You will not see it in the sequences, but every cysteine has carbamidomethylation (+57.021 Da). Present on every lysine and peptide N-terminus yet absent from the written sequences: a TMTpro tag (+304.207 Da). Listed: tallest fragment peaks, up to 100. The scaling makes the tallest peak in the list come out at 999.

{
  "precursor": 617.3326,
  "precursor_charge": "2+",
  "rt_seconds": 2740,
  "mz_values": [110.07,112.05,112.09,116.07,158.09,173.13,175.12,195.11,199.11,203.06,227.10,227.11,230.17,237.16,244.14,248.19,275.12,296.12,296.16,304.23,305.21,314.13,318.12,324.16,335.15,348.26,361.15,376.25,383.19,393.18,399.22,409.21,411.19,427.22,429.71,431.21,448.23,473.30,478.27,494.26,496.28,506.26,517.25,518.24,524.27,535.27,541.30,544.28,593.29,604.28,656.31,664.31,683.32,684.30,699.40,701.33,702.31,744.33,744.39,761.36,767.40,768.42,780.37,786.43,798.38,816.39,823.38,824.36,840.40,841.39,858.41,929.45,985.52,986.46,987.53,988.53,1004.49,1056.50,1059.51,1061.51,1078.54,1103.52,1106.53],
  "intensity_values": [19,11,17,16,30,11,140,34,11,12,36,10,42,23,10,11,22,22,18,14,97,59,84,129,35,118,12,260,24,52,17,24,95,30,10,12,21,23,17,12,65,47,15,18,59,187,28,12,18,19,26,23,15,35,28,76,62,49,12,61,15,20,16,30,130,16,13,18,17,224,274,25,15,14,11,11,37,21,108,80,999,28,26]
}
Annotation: immonium R-NH3 (112.09), y1-NH3 (158.09), y1 (175.12), internal PES-H2O (296.12), intact tag (305.21), internal PES (314.13), y2-NH3 (318.12), internal PPE (324.16), y2 (335.15), a1 (348.26), internal SLC (361.15), b1 (376.25), internal PPES (411.19), internal PESL (427.22), y7 2+ (429.71), y3-NH3 (431.21), y3 (448.23), b2 (473.30), y4-H2O (517.25), y4-NH3 (518.24), internal PPESL (524.27), y4 (535.27), y5 (664.31), internal PPESLC (684.30), b4 (699.40), y6-NH3 (744.33), y6 (761.36), b5-H2O (768.42), b5 (786.43), y7-H2O (840.40), y7-NH3 (841.39), y7 (858.41)
Best match: APPESLCR
ID confidence: 0.99
Other possibilities: -
Mass error: -0.1 ppm | Share of listed intensity explained: 48% | Species: Mus musculus | Neutral mass: 1232.651 Da | Order not fixed by the main ion series: none

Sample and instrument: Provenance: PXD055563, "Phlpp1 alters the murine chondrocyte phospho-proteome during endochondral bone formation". The biological source of the sample is Mus musculus. The sample: material: chondrocytes; extract: total protein (unenriched); fraction: 08. Digestion of the proteins employed trypsin. Which instrument? Orbitrap Fusion Lumos.